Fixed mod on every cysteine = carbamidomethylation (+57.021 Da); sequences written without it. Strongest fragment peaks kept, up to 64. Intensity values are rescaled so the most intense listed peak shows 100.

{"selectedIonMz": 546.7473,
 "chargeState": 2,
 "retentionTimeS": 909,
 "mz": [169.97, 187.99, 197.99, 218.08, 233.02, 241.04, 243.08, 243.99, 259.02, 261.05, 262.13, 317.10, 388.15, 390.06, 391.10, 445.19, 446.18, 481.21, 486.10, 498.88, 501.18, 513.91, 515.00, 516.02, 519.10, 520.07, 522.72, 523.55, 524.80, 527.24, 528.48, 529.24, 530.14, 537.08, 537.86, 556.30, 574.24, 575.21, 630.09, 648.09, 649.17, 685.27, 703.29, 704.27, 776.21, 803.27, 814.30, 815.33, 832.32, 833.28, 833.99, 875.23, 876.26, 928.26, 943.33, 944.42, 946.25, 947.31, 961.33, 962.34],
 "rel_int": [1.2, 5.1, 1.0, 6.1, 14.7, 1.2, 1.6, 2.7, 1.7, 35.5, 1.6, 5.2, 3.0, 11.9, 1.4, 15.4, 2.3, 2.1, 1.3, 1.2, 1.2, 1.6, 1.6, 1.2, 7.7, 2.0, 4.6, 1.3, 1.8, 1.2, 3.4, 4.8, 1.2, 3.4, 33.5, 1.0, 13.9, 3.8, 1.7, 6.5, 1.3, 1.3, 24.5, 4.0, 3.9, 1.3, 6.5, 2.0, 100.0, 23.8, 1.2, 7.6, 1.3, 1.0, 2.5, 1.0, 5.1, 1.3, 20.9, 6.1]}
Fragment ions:
  218.08 y2 +AK
  317.10 y3 +V
  388.15 y4 +A
  445.19 y5 +G
  574.24 y6 +E
  703.29 y7 +E
  832.32 y8 +E
  961.33 y9 +E
  481.21 y9^2
  261.05 b2 +ME
  390.06 b3 +E
  519.10 b4 +E
  648.09 b5 +E
  776.21 b7 +GA
  875.23 b8 +V
  946.25 b9 +A
  814.30 y8-H2O
  943.33 y9-H2O
  243.99 b2-NH3
  233.02 a2
  537.86 prec-H2O^2
  391.10 b3+i
  446.18 y5+i
  520.07 b4+i
  575.21 y6+i
  649.17 b5+i
  704.27 y7+i
  833.28 y8+i
  876.26 b8+i
  947.31 b9+i
  962.34 y9+i
Best candidate: MEEEEGAVAK
Match probability: 99%
Mods: none
Monoisotopic mass: 1091.4805 Da
Mass error: -0.4 ppm
Explained intensity: 88%
Bond coverage: 9 of 9
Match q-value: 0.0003
Order not fixed by the main ion series: none

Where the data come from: The sample: run type: standard; material: synthetic tryptic peptide pool. Spectra were acquired by CID fragmentation; the instrument was Orbitrap Fusion ETD. Fragment masses are of low resolution, good to about 0.5 m/z. Origin: chemical peptide synthesis.